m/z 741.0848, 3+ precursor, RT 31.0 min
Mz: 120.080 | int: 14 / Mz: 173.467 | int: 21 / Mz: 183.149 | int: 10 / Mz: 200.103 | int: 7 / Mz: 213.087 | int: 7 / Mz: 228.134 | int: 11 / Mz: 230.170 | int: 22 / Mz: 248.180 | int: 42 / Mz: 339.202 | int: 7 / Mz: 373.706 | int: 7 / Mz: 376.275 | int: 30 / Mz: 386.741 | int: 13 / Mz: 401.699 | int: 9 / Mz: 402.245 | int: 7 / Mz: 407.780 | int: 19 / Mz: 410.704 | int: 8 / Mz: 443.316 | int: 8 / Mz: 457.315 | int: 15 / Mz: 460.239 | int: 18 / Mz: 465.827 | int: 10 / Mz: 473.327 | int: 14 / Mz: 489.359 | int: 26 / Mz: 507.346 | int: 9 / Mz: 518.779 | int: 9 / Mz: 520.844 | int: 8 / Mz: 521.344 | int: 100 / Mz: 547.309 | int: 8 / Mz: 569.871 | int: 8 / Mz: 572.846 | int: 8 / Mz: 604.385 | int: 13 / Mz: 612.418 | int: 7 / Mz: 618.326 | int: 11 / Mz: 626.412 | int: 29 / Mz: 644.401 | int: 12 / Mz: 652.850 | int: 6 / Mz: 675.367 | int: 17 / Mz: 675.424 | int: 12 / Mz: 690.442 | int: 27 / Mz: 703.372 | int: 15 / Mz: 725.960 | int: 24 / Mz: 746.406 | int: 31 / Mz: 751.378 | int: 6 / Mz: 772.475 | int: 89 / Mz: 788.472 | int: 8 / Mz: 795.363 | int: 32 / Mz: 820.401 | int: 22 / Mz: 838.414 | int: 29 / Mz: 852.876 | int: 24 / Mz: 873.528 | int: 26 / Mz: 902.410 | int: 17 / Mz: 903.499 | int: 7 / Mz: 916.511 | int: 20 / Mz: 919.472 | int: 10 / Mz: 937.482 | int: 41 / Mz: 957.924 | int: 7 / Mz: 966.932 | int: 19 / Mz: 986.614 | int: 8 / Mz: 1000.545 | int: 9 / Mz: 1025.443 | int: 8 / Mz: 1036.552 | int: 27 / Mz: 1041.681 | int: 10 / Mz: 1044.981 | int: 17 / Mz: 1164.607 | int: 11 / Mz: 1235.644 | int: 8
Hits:
#1 (+229.16)-FSEGTSVVQALTPADLK(+229.16), probability 0.99
PTMs: a TMT 6/10/11-plex tag on the N-terminus and a TMT 6/10/11-plex tag on K17 | Formula: C94[13C]8H167N21[15N]2O31 | Monoisotopic mass: 2220.2407 Da | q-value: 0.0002 | Protein match: Structural maintenance of chromosomes protein (CTHT_0033000, G0S5H7) | Residues: 1163-1179 | Measured neutral mass: 2220.233 Da | Order taken from the database: F1-T5
Fragment ions:
m/z 376.275: y1
m/z 489.359: y2
m/z 604.385: y3
m/z 675.424: y4
m/z 772.475: y5
m/z 386.741: y5++
m/z 873.528: y6
m/z 986.614: y7
m/z 751.378: b5
m/z 838.414: b6
m/z 937.482: b7
m/z 1036.552: b8
m/z 1164.607: b9
m/z 1235.644: b10
m/z 820.401: b6-H2O
m/z 919.472: b7-H2O
m/z 120.080: imm(F)
m/z 230.170: intact tag

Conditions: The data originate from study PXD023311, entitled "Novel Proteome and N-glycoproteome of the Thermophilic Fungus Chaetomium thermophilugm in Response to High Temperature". The sample is from Thermochaetoides thermophila. Sample conditions: strain: CGMCC 3.17990; material: mycelium; medium: CCM medium; time: 3 days growth; temperature: 30, 50 and 55 °C mixed in one TMT set; fraction: 9. Enzyme: trypsin. Spectra from Q Exactive Plus, fragmentation method HCD.